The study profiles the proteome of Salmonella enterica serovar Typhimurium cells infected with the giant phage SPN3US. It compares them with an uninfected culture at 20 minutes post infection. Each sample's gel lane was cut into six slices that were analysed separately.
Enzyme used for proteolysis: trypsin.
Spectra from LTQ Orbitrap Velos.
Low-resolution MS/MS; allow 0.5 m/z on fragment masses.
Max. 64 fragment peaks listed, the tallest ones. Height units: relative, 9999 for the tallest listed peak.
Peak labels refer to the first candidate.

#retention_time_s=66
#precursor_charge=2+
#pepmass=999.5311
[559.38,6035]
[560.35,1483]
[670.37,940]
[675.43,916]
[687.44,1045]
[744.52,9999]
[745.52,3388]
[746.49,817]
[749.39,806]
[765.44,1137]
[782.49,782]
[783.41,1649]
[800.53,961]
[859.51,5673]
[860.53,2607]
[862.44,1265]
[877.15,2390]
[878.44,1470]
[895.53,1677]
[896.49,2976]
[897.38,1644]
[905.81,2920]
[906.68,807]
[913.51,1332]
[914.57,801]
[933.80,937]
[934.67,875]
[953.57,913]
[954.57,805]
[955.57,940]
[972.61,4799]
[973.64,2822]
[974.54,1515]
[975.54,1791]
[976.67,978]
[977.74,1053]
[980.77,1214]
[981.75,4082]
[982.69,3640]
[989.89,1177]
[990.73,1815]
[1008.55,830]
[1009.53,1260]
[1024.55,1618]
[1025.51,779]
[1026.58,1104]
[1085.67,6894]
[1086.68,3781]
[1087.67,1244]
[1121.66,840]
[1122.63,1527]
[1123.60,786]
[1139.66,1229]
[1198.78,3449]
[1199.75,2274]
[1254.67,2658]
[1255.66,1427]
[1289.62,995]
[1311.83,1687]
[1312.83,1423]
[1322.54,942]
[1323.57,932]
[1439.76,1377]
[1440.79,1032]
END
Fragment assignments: 559.38 y5 | 560.35 y5 13C | 670.37 b7-NH3 or y6-NH3 | 687.44 y6 | 744.52 y7 | 745.52 y7 13C | 782.49 b8-H2O | 783.41 b8-NH3 | 800.53 b8 | 859.51 y8 | 860.53 y8 13C | 877.15 y16^2+ | 895.53 b9-H2O | 896.49 b9-NH3 | 897.38 b9-NH3 13C | 905.81 y17^2+ | 913.51 b9 | 914.57 b9 13C | 955.57 y9-NH3 | 972.61 y9 | 973.64 y9 13C | 990.73 precursor-H2O^2+ | 1008.55 b10-H2O | 1009.53 b10-NH3 | 1026.58 b10 | 1085.67 y10 | 1086.68 y10 13C | 1121.66 b11-H2O | 1122.63 b11-NH3 | 1123.60 b11-NH3 13C | 1139.66 b11 | 1198.78 y11 | 1199.75 y11 13C | 1254.67 b12 | 1255.66 b12 13C | 1311.83 y12 | 1312.83 y12 13C | 1439.76 b14 | 1440.79 b14 13C
Candidates, best first:
1. GMGPENTLILIDGKPVTSR 0.99
Mods: none; Matched intensity: 74%; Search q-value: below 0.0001; Order not shown by the fragments: G1-M2, P4-T7, P15-R19